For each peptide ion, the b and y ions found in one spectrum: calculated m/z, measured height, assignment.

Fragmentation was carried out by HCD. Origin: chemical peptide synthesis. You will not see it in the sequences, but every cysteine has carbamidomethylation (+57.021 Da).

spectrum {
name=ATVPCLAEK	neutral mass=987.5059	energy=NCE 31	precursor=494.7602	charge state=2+
Peak,peak_mz,height,label
1,147.11,5,y1+
2,173.09,19,b2+
3,272.16,1,b3+
4,276.16,1,y2+
5,310.66,1,y5++
6,347.19,7,y3+
7,359.18,38,y6++
8,408.72,4,y7++
9,459.24,1,y8++
10,460.28,8,y4+
11,529.24,1,b5+
12,620.31,7,y5+
13,717.36,100,y6+
14,816.43,14,y7+
15,917.48,1,y8+
}

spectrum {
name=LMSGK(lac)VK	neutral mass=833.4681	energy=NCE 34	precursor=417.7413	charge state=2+
Peak,peak_mz,height,label
1,147.11,14,y1+
2,245.13,6,b2+
3,246.18,21,y2+
4,332.16,1,b3+
5,446.30,7,y3+
6,503.32,15,y4+
7,590.35,100,y5+
8,721.39,37,y6+
}

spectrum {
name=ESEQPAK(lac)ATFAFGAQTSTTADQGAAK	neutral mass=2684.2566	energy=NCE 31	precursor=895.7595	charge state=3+
Peak,peak_mz,height,label
1,147.11,93,y1+
2,218.15,56,y2+
3,346.12,17,b3+
4,346.21,28,y4+
5,421.70,17,b7++
6,474.18,44,b4+
7,474.27,28,y5+
8,475.23,4,y10++
9,571.24,4,b5+
10,581.27,16,b10++
11,589.29,74,y6+
12,589.79,15,y12++
13,616.79,37,b11++
14,625.30,7,y13++
15,642.27,19,b6+
16,653.82,6,y14++
17,660.33,81,y7+
18,727.35,27,y15++
19,761.38,100,y8+
20,818.39,17,b15++
21,842.39,26,b7+
22,862.43,44,y9+
23,913.43,30,b8+
24,922.44,18,y19++
25,949.46,81,y10+
26,1014.47,23,b9+
27,1050.51,91,y11+
28,1161.54,33,b10+
29,1170.53,9,b22++
30,1232.58,7,b11+
31,1235.10,4,y24++
32,1249.60,7,y13+
33,1306.62,44,y14+
34,1524.73,6,y16+
}

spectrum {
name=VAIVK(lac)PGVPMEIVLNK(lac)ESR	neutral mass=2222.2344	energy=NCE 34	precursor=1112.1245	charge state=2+
Peak,peak_mz,height,label
1,171.11,9,b2+
2,175.12,5,y1+
3,262.15,3,y2+
4,284.20,27,b3+
5,383.27,8,b4+
6,583.38,4,b5+
7,591.31,5,y4+
8,694.37,4,y11++
9,705.35,4,y5+
10,818.44,5,y6+
11,820.94,2,y14++
12,917.51,4,y7+
13,1030.59,6,y8+
14,1159.63,4,y9+
15,1290.67,4,y10+
16,1387.72,73,y11+
17,1486.79,2,y12+
18,1543.81,8,y13+
19,1640.87,100,y14+
20,1840.98,5,y15+
21,1940.05,2,y16+
}

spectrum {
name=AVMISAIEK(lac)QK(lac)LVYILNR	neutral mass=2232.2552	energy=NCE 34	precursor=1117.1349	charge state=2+
Peak,peak_mz,height,label
1,171.11,37,b2+
2,175.12,58,y1+
3,289.16,26,y2+
4,302.15,71,b3+
5,402.25,75,y3+
6,502.27,12,b5+
7,515.33,43,y4+
8,573.31,27,b6+
9,678.39,100,y5+
10,777.46,44,y6+
11,815.43,10,b8+
12,890.55,49,y7+
13,1090.66,46,y8+
14,1218.72,49,y9+
15,1418.84,65,y10+
16,1547.88,77,y11+
17,1660.96,46,y12+
18,1732.00,17,y13+
19,1819.03,36,y14+
}

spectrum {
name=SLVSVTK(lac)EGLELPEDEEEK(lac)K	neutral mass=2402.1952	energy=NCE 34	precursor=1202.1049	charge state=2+
Peak,peak_mz,height,label
1,147.11,7,y1+
2,201.12,29,b2+
3,300.19,11,b3+
4,347.23,12,y2+
5,387.22,9,b4+
6,476.27,8,y3+
7,605.31,10,y4+
8,734.36,14,y5+
9,849.38,12,y6+
10,1075.48,100,y8+
11,1188.56,31,y9+
12,1317.61,18,y10+
13,1487.71,29,y12+
14,1616.75,17,y13+
15,1816.87,7,y14+
16,1917.92,7,y15+
}

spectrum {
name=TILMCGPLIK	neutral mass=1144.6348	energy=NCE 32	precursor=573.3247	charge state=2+
Peak,peak_mz,height,label
1,147.11,18,y1+
2,215.14,100,b2+
3,260.20,9,y2+
4,328.22,18,b3+
5,344.20,4,y6++
6,373.28,1,y3+
7,409.72,4,y7++
8,459.26,2,b4+
9,466.26,2,y8++
10,470.33,11,y4+
11,522.80,1,y9++
12,527.36,24,y5+
13,619.29,1,b5+
14,687.39,52,y6+
15,818.43,49,y7+
16,886.45,1,b8+
17,931.51,96,y8+
18,1044.59,1,y9+
}

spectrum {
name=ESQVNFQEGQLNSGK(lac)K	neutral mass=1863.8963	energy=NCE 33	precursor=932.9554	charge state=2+
Peak,peak_mz,height,label
1,147.11,56,y1+
2,345.14,53,b3+
3,347.23,46,y2+
4,404.25,53,y3+
5,444.21,28,b4+
6,491.28,73,y4+
7,605.33,75,y5+
8,718.41,64,y6+
9,903.49,100,y8+
10,1032.53,84,y9+
11,1160.59,61,y10+
12,1307.66,67,y11+
13,1421.70,73,y12+
14,1520.77,35,y13+
}

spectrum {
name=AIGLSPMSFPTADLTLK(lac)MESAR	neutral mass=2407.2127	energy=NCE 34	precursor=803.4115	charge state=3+
Peak,peak_mz,height,label
1,175.12,100,y1+
2,185.13,12,b2+
3,242.15,14,b3+
4,246.16,35,y2+
5,462.23,9,y4+
6,593.27,11,y5+
7,793.39,16,y6+
8,1007.52,11,y8+
9,1117.56,22,b21++
10,1235.63,16,y10+
11,1306.67,9,y11+
}

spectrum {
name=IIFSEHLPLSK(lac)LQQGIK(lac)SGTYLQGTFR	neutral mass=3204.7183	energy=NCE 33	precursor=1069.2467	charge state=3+
Peak,peak_mz,height,label
1,175.12,41,y1+
2,227.18,22,b2+
3,322.19,11,y2+
4,480.26,27,y4+
5,608.32,22,y5+
6,721.40,21,y6+
7,727.38,53,b6+
8,840.46,65,b7+
9,882.49,13,b15++
10,884.46,24,y7+
11,985.51,14,y8+
12,1042.53,73,y9+
13,1050.60,17,b9+
14,1129.56,100,y10+
15,1137.63,16,b10+
16,1329.68,97,y11+
17,1337.75,15,b11+
18,1442.76,11,y12+
19,1442.78,11,b25++
20,1499.79,41,y13+
21,1578.89,9,b13+
22,1627.84,13,y14+
23,1755.90,11,y15+
}

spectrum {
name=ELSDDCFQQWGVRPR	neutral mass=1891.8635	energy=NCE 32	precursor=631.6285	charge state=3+
Peak,peak_mz,height,label
1,175.12,100,y1+
2,243.13,19,b2+
3,272.17,75,y2+
4,292.68,8,y5++
5,330.17,26,b3+
6,385.72,11,y6++
7,445.19,6,b4+
8,449.75,17,y7++
9,513.78,23,y8++
10,587.32,42,y9++
11,667.33,32,y10++
12,724.85,72,y11++
13,770.44,1,y6+
14,782.36,39,y12++
15,825.88,83,y13++
16,859.88,6,b14++
17,882.42,7,y14++
18,898.50,3,y7+
}